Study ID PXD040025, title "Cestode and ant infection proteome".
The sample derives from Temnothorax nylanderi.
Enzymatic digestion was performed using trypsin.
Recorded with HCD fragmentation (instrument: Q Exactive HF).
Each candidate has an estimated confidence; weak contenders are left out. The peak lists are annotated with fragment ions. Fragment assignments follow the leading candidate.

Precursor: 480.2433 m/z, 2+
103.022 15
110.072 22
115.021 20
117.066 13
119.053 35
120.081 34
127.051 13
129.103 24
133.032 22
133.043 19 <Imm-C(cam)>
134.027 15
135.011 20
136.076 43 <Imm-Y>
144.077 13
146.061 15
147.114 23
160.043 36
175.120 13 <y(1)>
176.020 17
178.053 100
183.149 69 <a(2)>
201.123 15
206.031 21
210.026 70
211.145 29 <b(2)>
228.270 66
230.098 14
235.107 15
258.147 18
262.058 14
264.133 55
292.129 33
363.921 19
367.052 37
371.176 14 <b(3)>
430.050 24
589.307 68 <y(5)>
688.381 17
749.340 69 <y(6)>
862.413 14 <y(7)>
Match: PIC[+57.0215]PPGYR (0.95)
Chemical formula: C43H66N12O11S
Error: +2.7 ppm
Bond coverage: 4 of 7
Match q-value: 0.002
Neutral mass: 958.472 Da